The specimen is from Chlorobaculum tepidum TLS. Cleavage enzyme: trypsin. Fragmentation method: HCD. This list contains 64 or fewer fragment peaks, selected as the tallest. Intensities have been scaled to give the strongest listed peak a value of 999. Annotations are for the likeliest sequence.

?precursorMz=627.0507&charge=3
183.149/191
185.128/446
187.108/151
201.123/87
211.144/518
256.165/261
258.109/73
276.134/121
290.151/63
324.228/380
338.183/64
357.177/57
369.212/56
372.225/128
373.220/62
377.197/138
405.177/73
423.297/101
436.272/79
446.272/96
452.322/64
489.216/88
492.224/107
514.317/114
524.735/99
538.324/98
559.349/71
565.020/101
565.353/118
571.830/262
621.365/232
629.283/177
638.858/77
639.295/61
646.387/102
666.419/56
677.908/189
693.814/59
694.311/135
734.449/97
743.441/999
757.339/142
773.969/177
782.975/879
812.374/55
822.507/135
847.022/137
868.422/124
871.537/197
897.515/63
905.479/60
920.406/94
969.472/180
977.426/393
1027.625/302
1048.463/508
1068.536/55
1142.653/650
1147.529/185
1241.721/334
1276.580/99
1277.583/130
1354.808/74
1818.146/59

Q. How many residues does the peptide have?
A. Its length is 18 residues.

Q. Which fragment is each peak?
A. 446.272 is y4, 646.387 is y6 +SI, 743.441 is y7 +P, 372.225 is y7(2+), 871.537 is y8 +K, 436.272 is y8(2+), 1027.625 is y10 +GV, 514.317 is y10(2+), 1142.653 is y11 +N[Deamidated], 571.830 is y11(2+), 1241.721 is y12 +V, 621.365 is y12(2+), 1354.808 is y13 +I, 677.908 is y13(2+), 734.449 is y14(2+) +L, 782.975 is y15(2+) +P, 847.022 is y16(2+) +K, 565.020 is y16(3+), 187.108 is b2 +SV, 773.969 is y15-18(2+), 183.149 is internal PL-28, 185.128 is internal IA, 201.123 is internal SI, 211.144 is internal PL, 324.228 is internal PLI, 369.212 is internal PSIA, 423.297 is internal PLIV, 452.322 is internal KPLI, 538.324 is internal PLIVN[Deamidated], 565.353 is y16(3+) M+1

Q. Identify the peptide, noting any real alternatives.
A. SVKPLIVN[Deamidated]GVKPSIATVR
ID confidence: firm, 99%